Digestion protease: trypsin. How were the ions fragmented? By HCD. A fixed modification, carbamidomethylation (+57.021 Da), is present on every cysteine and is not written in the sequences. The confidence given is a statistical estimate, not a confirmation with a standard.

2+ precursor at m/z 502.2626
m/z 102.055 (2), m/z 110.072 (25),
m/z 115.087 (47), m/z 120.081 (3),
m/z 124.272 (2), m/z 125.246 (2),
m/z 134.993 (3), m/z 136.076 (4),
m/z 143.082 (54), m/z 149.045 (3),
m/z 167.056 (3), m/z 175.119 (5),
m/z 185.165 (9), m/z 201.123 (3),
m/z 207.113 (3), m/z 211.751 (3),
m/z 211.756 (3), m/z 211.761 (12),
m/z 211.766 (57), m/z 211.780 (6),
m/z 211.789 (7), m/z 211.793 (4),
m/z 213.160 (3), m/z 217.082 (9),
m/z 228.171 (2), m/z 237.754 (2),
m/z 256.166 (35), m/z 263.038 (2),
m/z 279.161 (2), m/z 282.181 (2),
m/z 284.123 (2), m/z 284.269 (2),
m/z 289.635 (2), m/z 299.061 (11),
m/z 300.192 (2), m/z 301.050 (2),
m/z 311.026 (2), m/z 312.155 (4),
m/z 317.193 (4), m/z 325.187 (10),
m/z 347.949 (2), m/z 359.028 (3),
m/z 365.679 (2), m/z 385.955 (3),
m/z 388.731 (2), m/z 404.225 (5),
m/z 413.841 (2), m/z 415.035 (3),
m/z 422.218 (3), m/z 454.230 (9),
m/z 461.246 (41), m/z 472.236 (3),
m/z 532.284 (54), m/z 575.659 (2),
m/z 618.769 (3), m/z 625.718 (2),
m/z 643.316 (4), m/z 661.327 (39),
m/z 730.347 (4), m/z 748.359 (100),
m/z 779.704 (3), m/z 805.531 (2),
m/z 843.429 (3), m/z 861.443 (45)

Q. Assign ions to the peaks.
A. [(175.119, "y1 +R"), (317.193, "y3 +AA"), (404.225, "y4 +S"), (461.246, "y5 +G"), (532.284, "y6 +A"), (661.327, "y7 +E"), (748.359, "y8 +S"), (861.443, "y9 +L"), (143.082, "b1 +(+43.01)-V"), (256.166, "b2 +L"), (472.236, "b4 +SE"), (643.316, "y7-18"), (730.347, "y8-18"), (365.679, "y8-18(2+)"), (843.429, "y9-18"), (422.218, "y9-18(2+)"), (325.187, "b3-18"), (454.230, "b4-18"), (115.087, "a1"), (228.171, "a2"), (201.123, "internal LS"), (217.082, "internal SE"), (102.055, "imm(E)")]

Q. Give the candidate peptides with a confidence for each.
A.
1. (+43.01)-VLSEAGSAAR (confidence 99%)

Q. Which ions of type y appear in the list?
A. y1, y3, y4, y5, y6, y7, y8 and y9.